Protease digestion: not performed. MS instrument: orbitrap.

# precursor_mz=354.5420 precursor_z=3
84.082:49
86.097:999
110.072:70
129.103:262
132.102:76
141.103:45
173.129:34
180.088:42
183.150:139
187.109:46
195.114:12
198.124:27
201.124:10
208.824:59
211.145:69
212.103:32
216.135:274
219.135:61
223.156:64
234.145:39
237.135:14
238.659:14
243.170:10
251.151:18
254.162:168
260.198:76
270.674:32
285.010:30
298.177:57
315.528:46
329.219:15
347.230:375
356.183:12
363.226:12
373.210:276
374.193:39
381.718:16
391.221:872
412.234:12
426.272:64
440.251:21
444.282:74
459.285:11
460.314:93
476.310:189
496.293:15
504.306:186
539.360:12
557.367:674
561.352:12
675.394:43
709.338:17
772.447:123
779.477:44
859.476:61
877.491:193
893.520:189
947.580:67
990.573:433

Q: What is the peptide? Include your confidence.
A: APNYRLKSL
Estimated confidence: very strong, 99%

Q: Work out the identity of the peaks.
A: 132.102 is y(1); 219.135 is y(2); 347.230 is y(3); 460.314 is y(4); 779.477 is y(6); 893.520 is y(7); 990.573 is y(8); 201.124 is y(2)-H2O; 329.219 is y(3)-H2O; 141.103 is a(2); 561.352 is int. YRLK; 772.447 is int. PNYRLK; 84.082 is imm(K-NH3); 86.097 is imm(L/I)

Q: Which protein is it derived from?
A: Transcription initiation factor TFIID subunit 9B (TAF9B, Q9HBM6), residues 124 to 132; the same sequence is also encoded elsewhere (other genes: 1).

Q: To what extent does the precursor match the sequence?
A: The computed m/z is 354.5416; the error is therefore +1.2 ppm.